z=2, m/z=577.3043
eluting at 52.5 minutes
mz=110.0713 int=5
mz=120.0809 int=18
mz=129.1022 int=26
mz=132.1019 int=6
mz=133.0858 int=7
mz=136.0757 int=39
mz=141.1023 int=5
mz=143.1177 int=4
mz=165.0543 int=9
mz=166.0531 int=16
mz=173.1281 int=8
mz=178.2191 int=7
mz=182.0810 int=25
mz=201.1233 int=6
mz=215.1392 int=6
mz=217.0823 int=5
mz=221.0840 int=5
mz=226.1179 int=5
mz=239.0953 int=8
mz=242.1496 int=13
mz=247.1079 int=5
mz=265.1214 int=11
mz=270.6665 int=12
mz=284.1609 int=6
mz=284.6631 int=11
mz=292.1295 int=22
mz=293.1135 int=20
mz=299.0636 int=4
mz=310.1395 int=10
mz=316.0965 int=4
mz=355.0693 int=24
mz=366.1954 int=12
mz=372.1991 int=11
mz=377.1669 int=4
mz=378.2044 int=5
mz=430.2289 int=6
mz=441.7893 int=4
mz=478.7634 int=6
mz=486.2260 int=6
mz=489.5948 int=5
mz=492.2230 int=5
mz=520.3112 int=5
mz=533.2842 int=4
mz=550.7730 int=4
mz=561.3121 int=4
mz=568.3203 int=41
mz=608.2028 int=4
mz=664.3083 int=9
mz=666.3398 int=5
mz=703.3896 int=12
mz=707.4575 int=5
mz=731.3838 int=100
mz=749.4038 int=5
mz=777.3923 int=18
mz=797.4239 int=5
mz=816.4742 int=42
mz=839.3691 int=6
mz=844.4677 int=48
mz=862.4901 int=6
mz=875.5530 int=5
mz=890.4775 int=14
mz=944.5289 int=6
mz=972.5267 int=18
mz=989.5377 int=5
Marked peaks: 136.0757 = imm. Y | 182.0810 = y_1 | 226.1179 = internal QP | 242.1496 = internal IQ | 284.6631 = b_5^2 | 292.1295 = y_2-H2O | 293.1135 = y_2-NH3 | 310.1395 = y_2 | 366.1954 = b_6^2 | 372.1991 = b_3 | 568.3203 = b_5 | 703.3896 = a_6 | 731.3838 = b_6 | 816.4742 = a_7 | 844.4677 = b_7 | 944.5289 = a_8 | 972.5267 = b_8
Putative peptide: RSQPVYIQY (confident, 98%)
Elemental formula: C53H80N14O15; Share of listed intensity explained: 55%; Bonds covered: 5 of 8; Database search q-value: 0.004

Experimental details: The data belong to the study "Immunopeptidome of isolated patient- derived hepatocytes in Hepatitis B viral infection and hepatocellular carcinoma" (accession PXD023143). The sample material stems from Homo sapiens. Recorded for this sample: extract: HLA-I bound peptides (immunoprecipitation). The peptides were analyzed without enzymatic digestion. Instrument: Orbitrap Fusion Lumos (fragmentation by HCD).